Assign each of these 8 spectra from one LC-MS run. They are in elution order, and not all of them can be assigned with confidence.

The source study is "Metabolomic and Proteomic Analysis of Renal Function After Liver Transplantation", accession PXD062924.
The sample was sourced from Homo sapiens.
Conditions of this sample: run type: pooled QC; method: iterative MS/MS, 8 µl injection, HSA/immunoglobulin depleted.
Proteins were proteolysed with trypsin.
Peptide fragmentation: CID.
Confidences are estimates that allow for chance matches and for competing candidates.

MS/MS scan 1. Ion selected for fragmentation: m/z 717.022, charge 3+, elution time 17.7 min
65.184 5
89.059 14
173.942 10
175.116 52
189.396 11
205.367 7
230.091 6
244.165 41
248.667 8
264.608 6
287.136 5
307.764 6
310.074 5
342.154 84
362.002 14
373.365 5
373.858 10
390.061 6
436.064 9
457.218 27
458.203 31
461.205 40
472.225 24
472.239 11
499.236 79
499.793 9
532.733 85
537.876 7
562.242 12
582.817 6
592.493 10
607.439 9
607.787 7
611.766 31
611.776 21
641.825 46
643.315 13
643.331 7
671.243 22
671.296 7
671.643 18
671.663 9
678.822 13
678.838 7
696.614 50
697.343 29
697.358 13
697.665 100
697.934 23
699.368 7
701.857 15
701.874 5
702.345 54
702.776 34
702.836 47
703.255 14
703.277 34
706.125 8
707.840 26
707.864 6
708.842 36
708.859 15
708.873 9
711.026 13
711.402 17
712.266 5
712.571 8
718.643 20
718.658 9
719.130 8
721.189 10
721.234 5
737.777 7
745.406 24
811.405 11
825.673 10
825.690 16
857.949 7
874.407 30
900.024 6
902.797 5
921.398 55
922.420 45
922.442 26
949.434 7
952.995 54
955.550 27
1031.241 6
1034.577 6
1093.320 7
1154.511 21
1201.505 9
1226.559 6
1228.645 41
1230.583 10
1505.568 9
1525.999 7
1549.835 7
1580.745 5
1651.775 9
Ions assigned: no assignments
Putative peptide: none found
Measured neutral mass: 2148.044 Da

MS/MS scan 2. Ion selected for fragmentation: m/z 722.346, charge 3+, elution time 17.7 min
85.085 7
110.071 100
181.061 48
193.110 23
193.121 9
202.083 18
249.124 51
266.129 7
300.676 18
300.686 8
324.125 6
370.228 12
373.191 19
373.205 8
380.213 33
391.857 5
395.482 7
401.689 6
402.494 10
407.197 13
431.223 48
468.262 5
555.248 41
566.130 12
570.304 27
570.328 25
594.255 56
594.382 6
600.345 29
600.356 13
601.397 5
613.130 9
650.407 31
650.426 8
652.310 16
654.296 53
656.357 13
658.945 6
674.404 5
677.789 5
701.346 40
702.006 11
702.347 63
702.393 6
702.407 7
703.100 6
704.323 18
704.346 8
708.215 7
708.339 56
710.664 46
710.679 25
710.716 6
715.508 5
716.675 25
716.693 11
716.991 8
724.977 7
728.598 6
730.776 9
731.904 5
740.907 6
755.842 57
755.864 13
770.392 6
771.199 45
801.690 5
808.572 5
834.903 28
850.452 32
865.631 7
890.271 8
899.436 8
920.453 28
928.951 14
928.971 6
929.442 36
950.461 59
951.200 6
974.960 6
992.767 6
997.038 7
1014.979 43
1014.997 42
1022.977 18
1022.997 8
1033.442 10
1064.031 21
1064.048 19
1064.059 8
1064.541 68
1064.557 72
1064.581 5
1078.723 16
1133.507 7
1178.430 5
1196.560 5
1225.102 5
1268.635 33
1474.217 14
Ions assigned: no assignments
Putative peptide: no reliable match
Measured neutral mass: 2164.016 Da

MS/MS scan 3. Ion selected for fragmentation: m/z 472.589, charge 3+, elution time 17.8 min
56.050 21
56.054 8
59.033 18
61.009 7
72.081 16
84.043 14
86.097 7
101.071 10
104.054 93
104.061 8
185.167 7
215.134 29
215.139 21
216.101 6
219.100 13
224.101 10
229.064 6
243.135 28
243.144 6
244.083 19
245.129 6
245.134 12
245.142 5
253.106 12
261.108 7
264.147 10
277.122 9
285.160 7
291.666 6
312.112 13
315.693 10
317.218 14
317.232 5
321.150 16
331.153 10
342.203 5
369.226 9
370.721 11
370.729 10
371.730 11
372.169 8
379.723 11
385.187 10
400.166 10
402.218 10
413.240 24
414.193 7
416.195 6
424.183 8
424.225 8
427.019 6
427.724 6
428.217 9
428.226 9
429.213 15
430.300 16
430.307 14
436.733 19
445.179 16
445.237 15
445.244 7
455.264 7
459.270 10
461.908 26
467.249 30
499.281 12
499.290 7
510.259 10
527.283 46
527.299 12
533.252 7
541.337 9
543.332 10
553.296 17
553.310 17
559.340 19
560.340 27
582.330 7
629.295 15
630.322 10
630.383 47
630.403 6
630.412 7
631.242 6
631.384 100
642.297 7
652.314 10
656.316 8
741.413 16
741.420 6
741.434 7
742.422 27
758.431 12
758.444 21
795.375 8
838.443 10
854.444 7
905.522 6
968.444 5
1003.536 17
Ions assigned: 317.218 y3 +VAK; 430.300 y4 +L; 559.340 y5 +E; 630.383 y6 +A; 315.693 y6²⁺; 758.444 y7 +Q; 379.723 y7²⁺; 445.244 y8²⁺ +M; 1003.536 y9 +N; 243.135 b2 +LE; 342.203 b3 +V; 413.240 b4 +A; 527.283 b5 +N; 541.337 y5-H2O; 741.413 y7-NH3; 370.721 y7-H2O²⁺; 436.733 y8-NH3²⁺; 510.259 b5-NH3; 968.444 b9-H2O; 215.139 a2; 499.290 a5; 416.195 VANM internal; 72.081 V immonium; 84.043 E-H2O immonium; 86.097 L/I immonium; 101.071 Q immonium; 104.054 M immonium
Putative peptide: LEVANMQAELVAK
Match probability: 0.99
Other possibilities: none
Elemental formula: C61H106N16O20S
Theoretical neutral mass: 1414.7490 Da
Measured neutral mass: 1414.745 Da
Residues the ladder does not order: L1-E2, V11-K13

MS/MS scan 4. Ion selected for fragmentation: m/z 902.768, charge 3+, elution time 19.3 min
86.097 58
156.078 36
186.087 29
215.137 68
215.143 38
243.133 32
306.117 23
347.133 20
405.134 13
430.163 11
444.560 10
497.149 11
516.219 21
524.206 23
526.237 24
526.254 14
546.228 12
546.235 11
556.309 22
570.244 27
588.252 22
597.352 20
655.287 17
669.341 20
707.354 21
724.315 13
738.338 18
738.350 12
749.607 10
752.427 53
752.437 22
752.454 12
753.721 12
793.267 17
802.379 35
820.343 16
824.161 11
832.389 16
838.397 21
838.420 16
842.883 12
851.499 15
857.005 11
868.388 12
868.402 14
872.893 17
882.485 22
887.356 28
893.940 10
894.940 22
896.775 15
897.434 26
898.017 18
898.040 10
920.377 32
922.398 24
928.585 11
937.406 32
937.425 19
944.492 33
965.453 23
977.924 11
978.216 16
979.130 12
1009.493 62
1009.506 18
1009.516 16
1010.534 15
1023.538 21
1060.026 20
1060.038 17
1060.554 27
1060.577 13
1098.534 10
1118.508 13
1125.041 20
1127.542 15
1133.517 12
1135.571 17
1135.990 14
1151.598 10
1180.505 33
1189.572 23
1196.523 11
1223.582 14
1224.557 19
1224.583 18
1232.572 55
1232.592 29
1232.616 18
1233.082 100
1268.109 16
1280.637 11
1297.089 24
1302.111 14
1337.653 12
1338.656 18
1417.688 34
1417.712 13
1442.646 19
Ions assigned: 156.078 y1 +H; 556.309 y5; 752.427 y7 +PV; 851.499 y8 +V; 1023.538 y10 +GD; 1151.598 y11 +Q; 1337.653 y13 +DA; 669.341 y13²⁺; 1009.506 y19²⁺; 1060.026 y20²⁺ +T; 1232.592 y23²⁺ +SEE; 1297.089 y24²⁺ +E; 243.133 b2 +LE; 588.252 b5 +SEE; 820.343 b7 +TM; 1232.572 b11; 977.924 b18²⁺; 1223.582 y23-H2O²⁺; 570.244 b5-H2O; 215.137 a2; 896.775 precursor-H2O³⁺; 86.097 L/I immonium; 1338.656 y13 M+1
Putative peptide: LESEETMVLEAHDAQGDVPVTVTVH
Match probability: 0.99
Other possibilities: none
Elemental formula: C115H184N30O43S
Theoretical neutral mass: 2705.2854 Da
Measured neutral mass: 2705.282 Da
Residues the ladder does not order: S3-E5, V8-A11, D13-A14, G16-D17, P19-V20, T21-V24

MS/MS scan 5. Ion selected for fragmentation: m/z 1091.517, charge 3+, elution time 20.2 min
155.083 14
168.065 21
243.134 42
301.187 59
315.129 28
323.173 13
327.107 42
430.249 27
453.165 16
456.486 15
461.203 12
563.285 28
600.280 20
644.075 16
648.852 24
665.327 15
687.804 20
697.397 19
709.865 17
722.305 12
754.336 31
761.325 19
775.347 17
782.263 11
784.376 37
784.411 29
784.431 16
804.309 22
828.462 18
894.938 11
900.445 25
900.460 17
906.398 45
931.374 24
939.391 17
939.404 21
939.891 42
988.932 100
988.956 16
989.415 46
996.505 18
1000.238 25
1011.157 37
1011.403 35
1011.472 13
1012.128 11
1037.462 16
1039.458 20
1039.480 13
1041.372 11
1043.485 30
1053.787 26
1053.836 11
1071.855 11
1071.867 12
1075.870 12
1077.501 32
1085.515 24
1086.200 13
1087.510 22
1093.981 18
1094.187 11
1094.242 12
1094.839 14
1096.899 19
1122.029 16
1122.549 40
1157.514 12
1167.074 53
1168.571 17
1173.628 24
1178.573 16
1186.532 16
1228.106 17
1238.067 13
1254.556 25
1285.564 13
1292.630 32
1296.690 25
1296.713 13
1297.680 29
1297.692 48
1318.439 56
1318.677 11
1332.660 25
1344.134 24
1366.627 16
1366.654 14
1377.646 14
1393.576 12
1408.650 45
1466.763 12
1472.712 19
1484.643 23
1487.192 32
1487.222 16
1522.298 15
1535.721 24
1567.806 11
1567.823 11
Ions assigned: 301.187 y3 +PGK; 563.285 y5 +DF; 900.460 y8 +TVH; 1296.690 y12; 648.852 y12²⁺; 1567.806 y15 +GDV; 784.411 y15²⁺; 1292.630 y24²⁺; 243.134 b2 +LE; 1254.556 b11; 939.391 b17²⁺; 988.932 b18²⁺ +V; 1037.462 b19²⁺ +P; 430.249 y4-H2O; 1168.571 y22-H2O²⁺; 1085.515 precursor-H2O³⁺; 315.129 DAQ internal
Putative peptide: LESEETMVLEAHDAQGDVPVTVTVHDFPGK with a sodium ion in place of a proton (+21.982 Da) (unlocalised)
Match probability: 0.40
Other possibilities: none
Measured neutral mass: 3271.529 Da

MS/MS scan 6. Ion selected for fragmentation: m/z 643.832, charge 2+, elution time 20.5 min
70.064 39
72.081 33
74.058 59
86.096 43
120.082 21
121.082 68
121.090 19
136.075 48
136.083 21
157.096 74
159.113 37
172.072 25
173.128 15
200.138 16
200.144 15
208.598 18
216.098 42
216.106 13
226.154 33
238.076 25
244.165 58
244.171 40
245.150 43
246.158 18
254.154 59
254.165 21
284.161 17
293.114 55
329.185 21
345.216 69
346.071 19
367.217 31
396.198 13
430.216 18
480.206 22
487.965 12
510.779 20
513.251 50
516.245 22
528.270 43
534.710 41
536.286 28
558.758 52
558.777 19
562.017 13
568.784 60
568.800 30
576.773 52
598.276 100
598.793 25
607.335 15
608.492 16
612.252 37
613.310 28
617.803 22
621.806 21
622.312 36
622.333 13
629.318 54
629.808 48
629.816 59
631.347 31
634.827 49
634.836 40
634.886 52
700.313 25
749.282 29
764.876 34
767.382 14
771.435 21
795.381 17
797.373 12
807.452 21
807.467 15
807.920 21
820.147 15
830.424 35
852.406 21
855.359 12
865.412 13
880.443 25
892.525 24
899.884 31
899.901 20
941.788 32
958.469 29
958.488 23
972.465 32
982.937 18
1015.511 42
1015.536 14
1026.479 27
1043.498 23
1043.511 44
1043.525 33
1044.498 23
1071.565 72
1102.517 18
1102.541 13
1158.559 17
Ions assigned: 244.165 y2 +PK; 607.335 y5 +LSY; 807.467 y7 +SI; 958.488 y8 +E(+21.98); 1071.565 y9 +L; 536.286 y9²⁺; 216.098 b2 +TN; 329.185 b3 +L; 480.206 b4 +E(+21.98); 880.443 b8; 1043.498 b9 +Y; 226.154 y2-H2O; 1026.479 b9-NH3; 1015.511 a9; 634.827 precursor-H2O²⁺; 70.064 P immonium; 86.096 L/I immonium; 136.075 Y immonium; 1044.498 b9 M+1
Putative peptide: TNLESILSYPK + a sodium ion in place of a proton (+21.982 Da) (site open)
Match probability: 0.35
Other possibilities: none
Measured neutral mass: 1285.649 Da

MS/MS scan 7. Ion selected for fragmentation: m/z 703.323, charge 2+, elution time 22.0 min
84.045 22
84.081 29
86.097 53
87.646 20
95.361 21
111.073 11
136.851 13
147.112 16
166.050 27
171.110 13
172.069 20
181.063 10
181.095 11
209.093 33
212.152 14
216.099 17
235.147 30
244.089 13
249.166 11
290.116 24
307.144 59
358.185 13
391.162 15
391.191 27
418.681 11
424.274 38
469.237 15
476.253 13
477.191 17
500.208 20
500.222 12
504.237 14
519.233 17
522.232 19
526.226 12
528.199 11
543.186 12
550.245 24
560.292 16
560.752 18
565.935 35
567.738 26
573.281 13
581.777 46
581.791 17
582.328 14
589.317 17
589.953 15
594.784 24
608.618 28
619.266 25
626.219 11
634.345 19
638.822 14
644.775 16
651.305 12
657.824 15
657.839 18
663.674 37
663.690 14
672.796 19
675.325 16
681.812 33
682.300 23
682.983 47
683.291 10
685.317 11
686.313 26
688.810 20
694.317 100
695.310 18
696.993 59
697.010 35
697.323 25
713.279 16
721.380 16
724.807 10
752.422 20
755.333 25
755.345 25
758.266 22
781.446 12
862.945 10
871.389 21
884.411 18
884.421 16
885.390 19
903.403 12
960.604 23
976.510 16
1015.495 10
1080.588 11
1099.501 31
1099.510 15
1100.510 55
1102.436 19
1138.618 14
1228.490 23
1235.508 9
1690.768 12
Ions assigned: 147.112 y1 +K; 307.144 y2 +C(+57.02); 755.333 y6; 1015.495 y8 +LF; 581.777 y9²⁺ +F; 244.089 b2 +EN; 391.162 b3 +F; 504.237 b4 +L; 651.305 b5 +F; 1099.510 b9; 290.116 y2-NH3; 884.411 y7-H2O; 885.390 y7-NH3; 216.099 a2; 694.317 precursor-H2O²⁺; 84.045 E-H2O immonium; 84.081 K-NH3 immonium; 86.097 L/I immonium
Putative peptide: ENFLFLTPDC(+57.02)K + a sodium ion in place of a proton (+21.982 Da) (site open)
Match probability: 0.90
Other possibilities: none
Measured neutral mass: 1404.631 Da

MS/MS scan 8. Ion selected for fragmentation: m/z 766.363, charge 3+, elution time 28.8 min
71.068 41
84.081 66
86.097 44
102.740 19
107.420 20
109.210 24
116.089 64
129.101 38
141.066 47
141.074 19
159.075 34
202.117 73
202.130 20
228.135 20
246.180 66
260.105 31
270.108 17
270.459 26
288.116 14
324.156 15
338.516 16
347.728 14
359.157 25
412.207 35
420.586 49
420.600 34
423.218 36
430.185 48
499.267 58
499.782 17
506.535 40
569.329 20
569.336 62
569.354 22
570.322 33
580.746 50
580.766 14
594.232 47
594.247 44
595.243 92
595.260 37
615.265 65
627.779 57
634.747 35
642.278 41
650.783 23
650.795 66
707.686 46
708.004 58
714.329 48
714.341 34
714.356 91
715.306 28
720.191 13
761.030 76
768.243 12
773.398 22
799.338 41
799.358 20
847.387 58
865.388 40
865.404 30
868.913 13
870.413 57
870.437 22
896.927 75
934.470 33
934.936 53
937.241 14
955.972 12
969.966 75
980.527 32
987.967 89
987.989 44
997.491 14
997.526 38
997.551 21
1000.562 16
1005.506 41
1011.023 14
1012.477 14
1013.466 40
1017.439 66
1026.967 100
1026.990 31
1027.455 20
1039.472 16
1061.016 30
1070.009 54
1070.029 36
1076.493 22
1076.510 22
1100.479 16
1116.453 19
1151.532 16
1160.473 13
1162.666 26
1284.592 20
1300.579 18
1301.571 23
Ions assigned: 246.180 y2 +VK; 569.329 y5 +PPE; 997.551 y9; 499.267 y9²⁺; 870.413 y15²⁺; 934.470 y17²⁺ +GA; 969.966 y18²⁺ +A; 1005.506 y19²⁺ +A; 1070.009 y20²⁺ +E; 159.075 b2 +GT; 288.116 b3 +E; 359.157 b4 +A; 430.185 b5 +A; 1116.453 b11; 1300.579 b13 +AI; 129.101 y1-H2O; 980.527 y9-NH3; 896.927 y16-H2O²⁺; 1061.016 y20-H2O²⁺; 141.066 b2-H2O; 270.108 b3-H2O; 260.105 GAM internal; 324.156 PPE internal; 84.081 K-NH3 immonium; 86.097 L/I immonium; 1301.571 b13 M+1
Putative peptide: GTEAAGAMFLEAIPMSIPPEVK + a calcium ion in place of two protons (+37.947 Da) (site open)
Match probability: 0.40
Other possibilities: none
Measured neutral mass: 2296.067 Da